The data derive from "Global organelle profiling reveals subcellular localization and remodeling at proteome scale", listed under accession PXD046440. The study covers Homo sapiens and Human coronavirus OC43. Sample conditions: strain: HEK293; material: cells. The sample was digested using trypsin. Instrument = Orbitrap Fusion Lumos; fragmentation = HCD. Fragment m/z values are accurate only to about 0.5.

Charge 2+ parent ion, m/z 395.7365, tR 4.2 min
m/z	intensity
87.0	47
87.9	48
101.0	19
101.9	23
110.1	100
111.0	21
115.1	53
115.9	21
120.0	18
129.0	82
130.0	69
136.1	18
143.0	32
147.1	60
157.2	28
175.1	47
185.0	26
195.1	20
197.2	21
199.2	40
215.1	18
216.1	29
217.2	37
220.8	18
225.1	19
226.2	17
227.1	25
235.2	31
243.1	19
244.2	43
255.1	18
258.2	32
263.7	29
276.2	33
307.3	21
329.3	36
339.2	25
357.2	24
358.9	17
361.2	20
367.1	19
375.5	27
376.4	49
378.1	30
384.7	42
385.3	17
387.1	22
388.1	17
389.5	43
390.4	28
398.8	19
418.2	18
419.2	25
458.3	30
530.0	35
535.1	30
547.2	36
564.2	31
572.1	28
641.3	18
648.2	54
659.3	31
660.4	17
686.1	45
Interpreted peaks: nothing assigned
Match: none found